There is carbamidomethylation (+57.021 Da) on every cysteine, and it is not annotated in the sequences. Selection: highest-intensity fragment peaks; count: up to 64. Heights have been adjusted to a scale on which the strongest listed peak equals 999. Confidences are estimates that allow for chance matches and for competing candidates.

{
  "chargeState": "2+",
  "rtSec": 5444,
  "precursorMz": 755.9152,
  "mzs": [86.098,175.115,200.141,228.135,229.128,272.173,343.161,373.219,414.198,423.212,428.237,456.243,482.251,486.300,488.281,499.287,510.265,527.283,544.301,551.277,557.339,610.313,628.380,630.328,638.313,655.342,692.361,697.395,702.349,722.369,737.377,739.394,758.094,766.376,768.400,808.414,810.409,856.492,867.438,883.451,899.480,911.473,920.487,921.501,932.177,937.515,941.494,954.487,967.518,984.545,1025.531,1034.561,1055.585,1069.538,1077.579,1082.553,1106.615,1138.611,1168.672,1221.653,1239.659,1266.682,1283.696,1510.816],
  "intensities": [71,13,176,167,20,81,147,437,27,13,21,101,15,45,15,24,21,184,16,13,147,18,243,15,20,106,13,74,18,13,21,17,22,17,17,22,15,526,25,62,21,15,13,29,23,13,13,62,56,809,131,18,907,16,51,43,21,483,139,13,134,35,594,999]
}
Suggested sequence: NIDLAQVEAAITPR (firm, 99%)
Elemental formula: C65H111N19O22 | Error: +0.5 ppm | Backbone bonds with an ion: 10 of 13 | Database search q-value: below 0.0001 | Precursor neutral mass: 1509.816 Da
Ion assignments: 1510.816 [precursor], 1055.585 [y10], 984.545 [y9], 1283.696 [y12], 856.492 [y8], 1138.611 [b11], 373.219 [y3], 628.380 [y6], 527.283 [b5], 200.141 [a2], 228.135 [b2], 557.339 [y5], 343.161 [b3], 1168.672 [y11], 1239.659 [b12], 1025.531 [b10], 655.342 [b6], 456.243 [b4], 272.173 [y2], 86.098 [imm L/I], 954.487 [b9], 883.451 [b8], 967.518 [y9-NH3], 486.300 [y4], 1266.682 [y12-NH3], 499.287 [a5], 737.377 [b7-NH3], 638.313 [b6-NH3], 1221.653 [b12-H2O]

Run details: Sample: Pseudomonas fluorescens. The sample: material: cells; medium: BHI broth; time: 24 h growth; extract: whole-cell lysate, tryptic digest. The protein sample was treated with trypsin for digestion. Tandem mass spectra were obtained on TripleTOF 6600.